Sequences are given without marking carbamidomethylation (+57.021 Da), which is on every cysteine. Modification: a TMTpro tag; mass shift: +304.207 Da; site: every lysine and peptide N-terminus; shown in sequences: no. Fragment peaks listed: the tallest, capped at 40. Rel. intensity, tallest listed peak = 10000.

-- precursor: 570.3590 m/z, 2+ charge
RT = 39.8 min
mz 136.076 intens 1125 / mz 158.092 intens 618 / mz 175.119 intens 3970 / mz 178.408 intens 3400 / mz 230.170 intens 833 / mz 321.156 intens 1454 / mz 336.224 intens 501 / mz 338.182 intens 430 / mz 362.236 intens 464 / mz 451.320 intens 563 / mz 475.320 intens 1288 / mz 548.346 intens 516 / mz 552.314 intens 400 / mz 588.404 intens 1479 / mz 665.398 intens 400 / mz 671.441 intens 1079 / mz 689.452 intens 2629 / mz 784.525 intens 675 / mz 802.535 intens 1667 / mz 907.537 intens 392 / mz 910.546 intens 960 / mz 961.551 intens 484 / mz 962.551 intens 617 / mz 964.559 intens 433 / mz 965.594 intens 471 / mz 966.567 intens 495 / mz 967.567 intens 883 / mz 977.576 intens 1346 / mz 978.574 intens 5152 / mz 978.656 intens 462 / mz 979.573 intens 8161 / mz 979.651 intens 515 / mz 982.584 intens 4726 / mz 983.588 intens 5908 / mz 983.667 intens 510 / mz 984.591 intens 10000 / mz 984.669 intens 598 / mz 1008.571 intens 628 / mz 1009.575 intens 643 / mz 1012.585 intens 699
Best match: GIITLYR, probability 0.99
Modified residues: only the fixed ones
Elemental formula: C47[13C]7H91N11[15N]2O13
Calculated mass: 1138.7035 Da
Precursor error: -0.0 ppm
Explained intensity: 27%
Cleavages seen: 6 of 6
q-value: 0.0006
Precursor neutral mass: 1138.703 Da
Fragment assignments:
- 175.12: y1
- 689.45: b4
- 802.54: b5
- 588.40: b3
- 321.16: y2-NH3
- 475.32: b2
- 136.08: imm. Y
- 671.44: b4-H2O
- 784.53: b5-H2O
- 158.09: y1-NH3
- 965.59: b6
- 362.24: b1
- 338.18: y2
- 665.40: y5
- 552.31: y4

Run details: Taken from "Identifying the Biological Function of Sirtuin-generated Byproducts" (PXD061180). The sample originates from Homo sapiens. Conditions of this sample: strain: HCT116; material: cell lysate; extract: soluble fraction after 48-58 °C heat gradient; multiplexed treatments: water control, O-acetyl-ADP-ribose, ADP-ribose, nicotinamide, NAD, AMP (1 mM each). Cleaved with trypsin. Acquisition details: instrument Orbitrap Fusion Lumos, fragmentation HCD.